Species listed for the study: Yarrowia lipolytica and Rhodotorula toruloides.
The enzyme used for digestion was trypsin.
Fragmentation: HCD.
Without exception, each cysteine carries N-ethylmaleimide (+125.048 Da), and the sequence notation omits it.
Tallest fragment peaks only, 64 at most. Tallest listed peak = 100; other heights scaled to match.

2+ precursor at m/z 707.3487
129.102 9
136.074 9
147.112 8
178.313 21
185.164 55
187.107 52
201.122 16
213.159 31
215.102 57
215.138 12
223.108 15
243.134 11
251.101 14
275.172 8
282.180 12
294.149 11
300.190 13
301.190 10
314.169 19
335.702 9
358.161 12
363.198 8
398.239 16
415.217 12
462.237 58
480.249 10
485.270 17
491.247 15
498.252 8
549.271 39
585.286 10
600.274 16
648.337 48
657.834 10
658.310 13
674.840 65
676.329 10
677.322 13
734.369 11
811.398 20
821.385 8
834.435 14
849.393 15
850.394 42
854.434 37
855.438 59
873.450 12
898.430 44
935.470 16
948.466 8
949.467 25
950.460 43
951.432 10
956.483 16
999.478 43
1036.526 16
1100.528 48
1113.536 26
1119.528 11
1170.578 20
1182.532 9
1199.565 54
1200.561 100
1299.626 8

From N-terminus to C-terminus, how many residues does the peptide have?
It has 13 residues.

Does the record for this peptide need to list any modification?
Yes, it carries oxidation on M12.

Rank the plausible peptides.
DVVTTSYVSPAM(+15.99)K, near certain, 99%

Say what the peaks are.
y1-H2O: 129.10
immonium Y: 136.07
y1: 147.11
a2: 187.11
b2: 215.10
y2: 294.15
b3: 314.17
y4-CH4SO: 398.24
b4: 415.22
y4: 462.24
y5-CH4SO: 485.27
b5-H2O: 498.25
y5: 549.27
b6-H2O: 585.29
y6: 648.34
y7: 811.40
y8-CH4SO: 834.44
y8: 898.43
y9: 999.48
y10-CH4SO: 1036.53
y10: 1100.53
Apparently also in the isolation window: VLSYVDSGVSEGAK [z=2] - b2 213.16, y3 275.17, b3 300.19, y5 491.25, y8 734.37, y9 849.39, y10 948.47